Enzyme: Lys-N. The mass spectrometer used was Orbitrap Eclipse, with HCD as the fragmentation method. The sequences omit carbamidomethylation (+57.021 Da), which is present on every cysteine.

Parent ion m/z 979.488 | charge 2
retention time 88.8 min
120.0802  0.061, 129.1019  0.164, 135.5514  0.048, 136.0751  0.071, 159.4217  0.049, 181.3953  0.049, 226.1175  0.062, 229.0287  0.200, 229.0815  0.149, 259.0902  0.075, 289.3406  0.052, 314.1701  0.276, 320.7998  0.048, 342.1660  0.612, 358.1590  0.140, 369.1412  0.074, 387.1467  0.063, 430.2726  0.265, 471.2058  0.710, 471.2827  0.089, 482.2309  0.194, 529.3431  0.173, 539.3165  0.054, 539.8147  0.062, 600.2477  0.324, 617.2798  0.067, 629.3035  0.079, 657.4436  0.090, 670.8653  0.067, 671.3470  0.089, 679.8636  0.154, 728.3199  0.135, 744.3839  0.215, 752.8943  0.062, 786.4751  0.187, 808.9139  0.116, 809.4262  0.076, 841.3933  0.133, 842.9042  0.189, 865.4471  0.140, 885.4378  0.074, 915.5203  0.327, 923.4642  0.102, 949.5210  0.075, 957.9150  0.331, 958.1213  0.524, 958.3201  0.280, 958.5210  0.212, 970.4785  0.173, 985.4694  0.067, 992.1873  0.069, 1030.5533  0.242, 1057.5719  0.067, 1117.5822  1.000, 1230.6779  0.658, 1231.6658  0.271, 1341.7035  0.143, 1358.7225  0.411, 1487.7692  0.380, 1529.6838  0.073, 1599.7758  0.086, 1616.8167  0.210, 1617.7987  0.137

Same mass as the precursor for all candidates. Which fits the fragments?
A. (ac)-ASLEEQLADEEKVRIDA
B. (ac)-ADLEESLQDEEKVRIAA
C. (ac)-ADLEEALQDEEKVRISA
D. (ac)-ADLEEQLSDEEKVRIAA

D: (ac)-ADLEEQLSDEEKVRIAA. Matching b and y ions: 1 for A, 18 for B, 11 for C and 22 for D.

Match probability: 99%
Explained peaks: 229.0815: b2, 259.0902: internal EE, 314.1701: a3, 342.1660: b3, 358.1590: internal DLE, 430.2726: y4, 471.2058: b4, 529.3431: y5, 600.2477: b5, 657.4436: y6, 670.8653: y12-H2O++, 671.3470: y12-NH3++, 679.8636: y12++, 728.3199: b6, 744.3839: y13++, 786.4751: y7, 808.9139: y14++, 841.3933: b7, 842.9042: b14++, 865.4471: y15++, 915.5203: y8, 970.4785: prec-H2O++, 1030.5533: y9, 1117.5822: y10, 1230.6779: y11, 1341.7035: y12-NH3, 1358.7225: y12, 1487.7692: y13, 1599.7758: y14-NH3, 1616.8167: y14